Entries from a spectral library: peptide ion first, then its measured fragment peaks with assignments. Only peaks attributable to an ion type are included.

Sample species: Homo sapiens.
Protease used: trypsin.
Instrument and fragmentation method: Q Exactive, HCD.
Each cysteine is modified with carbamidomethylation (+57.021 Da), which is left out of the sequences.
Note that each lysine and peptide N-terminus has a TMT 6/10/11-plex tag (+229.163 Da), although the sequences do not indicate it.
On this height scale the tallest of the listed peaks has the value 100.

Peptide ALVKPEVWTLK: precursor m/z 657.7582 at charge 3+
BEGIN PEAKS
159.09 <5> (imm W)
227.10 <6> (int(PE))
230.17 <100> (intact tag)
273.21 <11> (a1)
301.21 <27> (b1)
326.17 <5> (int(PEV))
376.28 <51> (y1)
386.30 <5> (a2)
414.29 <27> (b2)
435.81 <20> (b4(2+))
489.36 <27> (y2)
513.36 <19> (b3)
548.86 <28> (b6(2+))
590.41 <22> (y3)
598.39 <10> (b7(2+))
651.75 <4> (prec-H2O(3+))
691.43 <9> (b8(2+))
729.96 <7> (y8(2+))
732.95 <6> (b9-H2O(2+))
741.96 <7> (b9(2+))
776.49 <21> (y4)
827.52 <7> (y10-NH3(2+))
836.04 <5> (y10(2+))
870.62 <6> (b4)
875.56 <7> (y5)
1096.71 <5> (b6)
1101.65 <31> (y7)
END PEAKS
Confidence: 99%

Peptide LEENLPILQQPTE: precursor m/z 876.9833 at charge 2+
BEGIN PEAKS
148.06 <3> (y1)
171.11 <21> (int(PT-CO))
181.10 <6> (int(PT-H2O))
183.15 <17> (int(LP-CO))
199.11 <26> (int(PT))
211.14 <12> (int(LP))
230.17 <43> (intact tag)
231.10 <8> (y2-H2O)
242.15 <14> (int(LQ))
249.11 <37> (y2)
257.12 <7> (int(QQ))
259.09 <5> (int(EE))
315.26 <7> (a1)
324.23 <6> (int(LPI))
327.17 <3> (int(QPT))
328.15 <5> (y3-H2O)
343.26 <12> (b1)
346.16 <45> (y3)
370.21 <3> (int(LQQ))
444.30 <5> (a2)
452.29 <6> (int(PILQ))
456.21 <13> (y4-H2O)
472.30 <17> (b2)
573.34 <5> (a3)
580.34 <3> (int(PILQQ))
601.34 <21> (b3)
687.39 <11> (a4)
715.38 <88> (b4)
800.47 <33> (a5)
810.46 <8> (b5-H2O)
828.47 <100> (b5)
925.52 <21> (b6)
1010.61 <8> (a7)
1038.60 <38> (b7)
1123.70 <6> (a8)
1151.69 <15> (b8)
1279.75 <8> (b9)
END PEAKS
Confidence: 99%

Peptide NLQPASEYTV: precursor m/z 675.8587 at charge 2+
BEGIN PEAKS
136.08 <37> (imm Y)
141.10 <4> (int(PA-CO))
169.10 <5> (int(PA))
189.09 <1> (int(SE-CO))
199.07 <4> (int(SE-H2O))
201.12 <4> (y2-H2O)
217.08 <6> (int(SE))
219.13 <13> (y2)
230.17 <8> (intact tag)
237.12 <6> (int(YT-CO))
238.12 <11> (int(PAS-H2O))
247.11 <4> (int(YT-H2O))
256.13 <5> (int(PAS))
265.12 <10> (int(YT))
316.22 <3> (a1)
344.21 <20> (b1)
364.19 <4> (y3-H2O)
380.14 <1> (int(SEY))
385.17 <5> (int(PASE))
429.30 <12> (a2)
457.30 <34> (b2)
557.36 <14> (a3)
568.33 <3> (b3-NH3)
585.36 <100> (b3)
682.41 <1> (b4)
725.45 <4> (a5)
753.44 <13> (b5)
812.48 <3> (a6)
822.47 <7> (b6-H2O)
840.48 <9> (b6)
941.53 <6> (a7)
951.51 <4> (b7-H2O)
969.52 <21> (b7)
END PEAKS
Confidence: 99%